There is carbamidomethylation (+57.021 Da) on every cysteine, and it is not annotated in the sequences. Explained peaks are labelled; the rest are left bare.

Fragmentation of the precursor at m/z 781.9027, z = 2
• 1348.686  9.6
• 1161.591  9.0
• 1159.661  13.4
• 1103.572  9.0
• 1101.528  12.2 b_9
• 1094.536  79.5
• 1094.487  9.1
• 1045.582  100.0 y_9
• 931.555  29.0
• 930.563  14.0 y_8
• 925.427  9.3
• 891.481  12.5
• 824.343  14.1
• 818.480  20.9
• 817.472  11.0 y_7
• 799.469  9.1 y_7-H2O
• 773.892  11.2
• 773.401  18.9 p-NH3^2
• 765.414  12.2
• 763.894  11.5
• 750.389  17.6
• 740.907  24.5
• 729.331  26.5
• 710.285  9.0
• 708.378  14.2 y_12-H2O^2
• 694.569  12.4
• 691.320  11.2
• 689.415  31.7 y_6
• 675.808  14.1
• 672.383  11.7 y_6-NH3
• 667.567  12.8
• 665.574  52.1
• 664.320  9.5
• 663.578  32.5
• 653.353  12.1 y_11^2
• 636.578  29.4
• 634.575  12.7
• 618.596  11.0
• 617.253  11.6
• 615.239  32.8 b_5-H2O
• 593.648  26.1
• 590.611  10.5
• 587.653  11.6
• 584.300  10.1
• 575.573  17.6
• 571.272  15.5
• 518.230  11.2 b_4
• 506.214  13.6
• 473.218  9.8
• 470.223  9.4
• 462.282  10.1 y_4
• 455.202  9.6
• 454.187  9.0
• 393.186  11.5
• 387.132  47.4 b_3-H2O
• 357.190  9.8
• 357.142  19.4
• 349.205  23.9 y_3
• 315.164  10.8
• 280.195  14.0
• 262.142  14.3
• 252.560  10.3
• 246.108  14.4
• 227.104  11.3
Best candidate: EQM[Oxidation]IDLQNLLTTK (confident)
Mass error: -7.2 ppm; Explained intensity: 31%; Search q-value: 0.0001; Protein: U3 small nucleolar RNA-associated protein 14 homolog A (UTP14A, Q3T0Q8); Protein positions: 554-566; Protein's organism: Bos taurus; Observed mass: 1561.791 Da; Order taken from the database: E1-Q2, M3-I4, N8-L9, T11-K13

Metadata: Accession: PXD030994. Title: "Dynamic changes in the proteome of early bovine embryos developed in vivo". The sample was obtained from Bos taurus. The digesting enzyme was trypsin. MS/MS acquired on timsTOF Pro.